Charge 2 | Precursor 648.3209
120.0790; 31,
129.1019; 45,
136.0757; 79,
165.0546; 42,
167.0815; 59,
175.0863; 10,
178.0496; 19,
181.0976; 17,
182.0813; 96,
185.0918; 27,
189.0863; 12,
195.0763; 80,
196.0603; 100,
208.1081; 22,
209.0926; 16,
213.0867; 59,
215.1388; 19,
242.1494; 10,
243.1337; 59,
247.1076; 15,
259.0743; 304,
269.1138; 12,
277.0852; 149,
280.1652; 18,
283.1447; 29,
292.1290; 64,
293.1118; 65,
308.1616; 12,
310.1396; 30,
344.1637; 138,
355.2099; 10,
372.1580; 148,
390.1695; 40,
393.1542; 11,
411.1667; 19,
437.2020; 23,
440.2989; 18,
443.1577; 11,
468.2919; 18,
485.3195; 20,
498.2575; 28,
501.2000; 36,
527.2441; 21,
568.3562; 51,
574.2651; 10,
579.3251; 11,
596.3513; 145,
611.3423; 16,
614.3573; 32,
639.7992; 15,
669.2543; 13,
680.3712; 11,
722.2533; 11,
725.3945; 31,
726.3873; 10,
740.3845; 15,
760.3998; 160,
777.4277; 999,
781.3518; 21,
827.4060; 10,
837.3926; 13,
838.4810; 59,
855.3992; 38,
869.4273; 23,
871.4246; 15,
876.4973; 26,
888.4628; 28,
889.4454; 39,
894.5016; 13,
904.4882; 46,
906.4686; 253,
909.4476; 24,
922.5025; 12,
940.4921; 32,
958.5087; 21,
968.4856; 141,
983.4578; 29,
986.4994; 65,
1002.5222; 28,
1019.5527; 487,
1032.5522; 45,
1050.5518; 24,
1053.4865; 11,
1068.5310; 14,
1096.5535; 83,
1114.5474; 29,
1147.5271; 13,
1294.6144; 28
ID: EM[Oxidation]IEPRTLQY
P(correct): 99%
Other contenders: none
Mods: oxidation on M2
Formula: C56H90N14O19S
Precursor mass error: +3.5 ppm
Share of listed intensity explained: 72%
Backbone bonds with an ion: 6 of 9
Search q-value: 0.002
Protein match: Small ribosomal subunit protein uS9 (RPS16, P62249)
Position in protein: 40-49
Residues whose order the peaks leave open: E1-M2, R6-L8
Identified fragments: y6 at 777.4277 | y8 at 1019.5527 | b2-H2O at 259.0743 | y7 at 906.4686 | y6-NH3 at 760.3998 | b2 at 277.0852 | b3-H2O at 372.1580 | int(PRTLQ) at 596.3513 | b8-H2O at 968.4856 | y1 at 182.0813 | b9-H2O at 1096.5535 | imm(Y) at 136.0757 | b8 at 986.4994 | y2-NH3 at 293.1118 | y2-H2O at 292.1290 | b2-CH4SO at 213.0867 | int(IE) at 243.1337 | b3 at 390.1695 | y7-NH3 at 889.4454 | b7-H2O at 855.3992 | b4-H2O at 501.2000 | y2 at 310.1396 | b9 at 1114.5474 | y8-NH3 at 1002.5222 | y7-H2O at 888.4628 | b9-CH4SO at 1050.5518 | a8 at 958.5087 | int(TL) at 215.1388 | int(PRTL) at 468.2919 | prec-NH3²⁺ at 639.7992 | b8-CH4SO at 922.5025 | y5 at 680.3712 | int(LQ) at 242.1494 | int(PRT) at 355.2099

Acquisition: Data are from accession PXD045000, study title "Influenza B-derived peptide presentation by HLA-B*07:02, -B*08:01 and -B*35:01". This one is from Homo sapiens. The study identifies influenza B virus peptides presented by HLA-B*07:02, -B*08:01 and -B*35:01, using C1R B-lymphoblastoid cells transfected with each allele, infected with influenza B or left uninfected, and profiling HLA class I immunopeptidomes. This deposit holds the uninfected C1R.B*07:02 and C1R.B*35:01 samples, each split into 9 peptide fraction pools. Sample conditions: strain: C1R.B*35:01; material: B-lymphoblastoid cells; genotype: transfected with HLA-B*35:01; treatment: uninfected; extract: HLA class I peptides immunopurified with W6/32 antibody; fraction: pool 8. No enzymatic digestion preceded the measurement of these peptides. Acquisition instrument: Q Exactive.